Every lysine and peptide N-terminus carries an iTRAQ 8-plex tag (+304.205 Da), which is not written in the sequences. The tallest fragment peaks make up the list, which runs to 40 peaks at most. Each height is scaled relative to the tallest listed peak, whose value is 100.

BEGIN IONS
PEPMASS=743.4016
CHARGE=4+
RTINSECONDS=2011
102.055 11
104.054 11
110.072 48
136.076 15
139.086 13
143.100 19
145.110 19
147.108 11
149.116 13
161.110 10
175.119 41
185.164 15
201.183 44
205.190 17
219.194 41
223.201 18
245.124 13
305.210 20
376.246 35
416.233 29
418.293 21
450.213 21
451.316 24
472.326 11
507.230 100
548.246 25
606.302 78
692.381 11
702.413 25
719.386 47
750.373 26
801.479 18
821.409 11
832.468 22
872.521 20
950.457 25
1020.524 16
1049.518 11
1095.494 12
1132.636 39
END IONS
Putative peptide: AMQDAEVSKGDIGEVLLVGGMSR [near certain]
Chemical formula: C112[13C]14H216N34[15N]2O41S2
Mass error: -0.1 ppm
Backbone bonds with an ion: 12 of 22
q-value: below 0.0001
Protein match: Heat shock protein 9 (A0A3Q1F587)
Protein's organism: Acanthochromis polyacanthus
Residues whose order the peaks leave open: M2-D4, S8-E14, G20-S22
Ions assigned:
102.055: immonium E
104.054: immonium M
175.119: y1
245.124: y2-NH3
305.210: tag ion
376.246: b1
450.213: y4
507.230: y5
606.302: y6
692.381: int SKGD
719.386: y7
750.373: b4
821.409: b5
832.468: y8
950.457: b6
1020.524: b14 2+
1049.518: b7

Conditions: The sample under study is from Acanthochromis polyacanthus. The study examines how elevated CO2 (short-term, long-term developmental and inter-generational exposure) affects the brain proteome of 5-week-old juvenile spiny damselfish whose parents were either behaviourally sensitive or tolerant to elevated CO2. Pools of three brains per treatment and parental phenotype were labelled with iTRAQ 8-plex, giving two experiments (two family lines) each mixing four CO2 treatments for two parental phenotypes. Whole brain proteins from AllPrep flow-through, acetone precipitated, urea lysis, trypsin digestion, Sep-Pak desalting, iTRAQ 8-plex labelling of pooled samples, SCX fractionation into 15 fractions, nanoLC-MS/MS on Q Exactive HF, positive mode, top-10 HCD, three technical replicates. Recorded for this sample: material: whole brain; time: juvenile, 5 weeks old; extract: protein, tryptic peptides, SCX fractionated; mixed channels: control and elevated CO2 (short-term, long-term, inter-generational) for sensitive and tolerant parental phenotypes. Proteins were proteolysed with trypsin. For these measurements the instrument was Q Exactive HF.